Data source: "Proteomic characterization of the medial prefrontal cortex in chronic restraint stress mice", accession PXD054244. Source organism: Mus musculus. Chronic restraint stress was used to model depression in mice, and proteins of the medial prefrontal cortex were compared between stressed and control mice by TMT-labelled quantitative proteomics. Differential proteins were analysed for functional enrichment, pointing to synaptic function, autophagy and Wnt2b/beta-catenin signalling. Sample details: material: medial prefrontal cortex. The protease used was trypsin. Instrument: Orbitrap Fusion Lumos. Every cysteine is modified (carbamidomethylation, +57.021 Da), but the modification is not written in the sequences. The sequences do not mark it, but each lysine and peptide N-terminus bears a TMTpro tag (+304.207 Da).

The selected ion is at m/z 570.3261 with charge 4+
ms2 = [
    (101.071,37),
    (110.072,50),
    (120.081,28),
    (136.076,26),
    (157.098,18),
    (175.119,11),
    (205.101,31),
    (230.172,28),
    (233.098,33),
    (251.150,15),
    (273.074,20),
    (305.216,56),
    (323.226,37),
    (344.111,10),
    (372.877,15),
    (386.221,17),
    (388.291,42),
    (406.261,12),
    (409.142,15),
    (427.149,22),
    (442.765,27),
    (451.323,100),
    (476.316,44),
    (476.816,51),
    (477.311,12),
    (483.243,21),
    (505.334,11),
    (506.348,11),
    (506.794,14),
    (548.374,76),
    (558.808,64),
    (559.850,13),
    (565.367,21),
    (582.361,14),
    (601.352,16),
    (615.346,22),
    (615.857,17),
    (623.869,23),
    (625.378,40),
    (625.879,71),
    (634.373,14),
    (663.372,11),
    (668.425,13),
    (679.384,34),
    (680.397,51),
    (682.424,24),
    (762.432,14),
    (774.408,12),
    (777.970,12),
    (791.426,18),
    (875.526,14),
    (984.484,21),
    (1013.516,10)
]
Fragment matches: {"451.32": "y1", "565.37": "y2", "680.40": "y3", "406.26": "b1", "558.81": "b7^2", "615.35": "b8^2", "679.38": "b9^2", "663.37": "y3-17", "791.43": "y4-17", "101.07": "Imm-Q", "110.07": "Imm-H", "305.22": "cleaved tag"}
Sequence: TMLHLTDIQLQDNK (99%)
Molecular formula: C87[13C]14H170N22[15N]4O30S; Share of listed intensity explained: 33%; Backbone bonds with an ion: 7 of 13; Source protein: Phosphatidylinositol-3-phosphatase SAC1 (Sacm1l, Q9EP69); Residues: 103-116; Protein's organism: Mus musculus; Neutral mass: 2277.275 Da; Residues the ladder does not order: M2-D7, L10-Q11